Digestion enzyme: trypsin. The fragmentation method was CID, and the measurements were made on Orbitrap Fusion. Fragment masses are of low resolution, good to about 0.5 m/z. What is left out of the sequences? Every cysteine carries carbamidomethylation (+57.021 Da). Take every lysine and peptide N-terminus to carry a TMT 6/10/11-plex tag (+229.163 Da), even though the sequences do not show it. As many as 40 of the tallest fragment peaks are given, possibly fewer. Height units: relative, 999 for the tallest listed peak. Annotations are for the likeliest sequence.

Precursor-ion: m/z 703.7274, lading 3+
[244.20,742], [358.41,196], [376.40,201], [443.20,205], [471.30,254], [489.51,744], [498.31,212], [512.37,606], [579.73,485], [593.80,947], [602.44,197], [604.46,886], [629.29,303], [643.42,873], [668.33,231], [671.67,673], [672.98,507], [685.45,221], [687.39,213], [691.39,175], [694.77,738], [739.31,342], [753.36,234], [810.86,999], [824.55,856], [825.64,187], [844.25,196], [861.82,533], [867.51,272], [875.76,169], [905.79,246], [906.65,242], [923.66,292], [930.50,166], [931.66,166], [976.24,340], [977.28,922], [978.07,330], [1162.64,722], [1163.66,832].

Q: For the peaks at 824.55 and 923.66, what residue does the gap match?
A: The residue mass of valine (V) is 99.07, which matches the gap of 99.11.

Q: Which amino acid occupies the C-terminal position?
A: Lysine (K)

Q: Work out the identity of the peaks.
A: {"y1": 376.40, "y2": 489.51, "y3": 604.46, "y5": 824.55, "y6": 923.66, "b4 2+": 512.37, "b5 2+": 593.80, "b6 2+": 643.42, "b8 2+": 753.36, "b9 2+": 810.86, "y1-H2O": 358.41, "y2-H2O": 471.30, "y5 isotope": 825.64}

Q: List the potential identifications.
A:
- EKFCYVGYDLK | very high

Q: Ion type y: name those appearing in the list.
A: y1, y2, y3, y5 and y6.

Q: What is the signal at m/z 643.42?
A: Assignment for m/z 643.42: b6 2+, i.e. the first 6 residues (EKFCYV), charge 2+.

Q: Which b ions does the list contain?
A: b4, b5, b6, b8 and b9.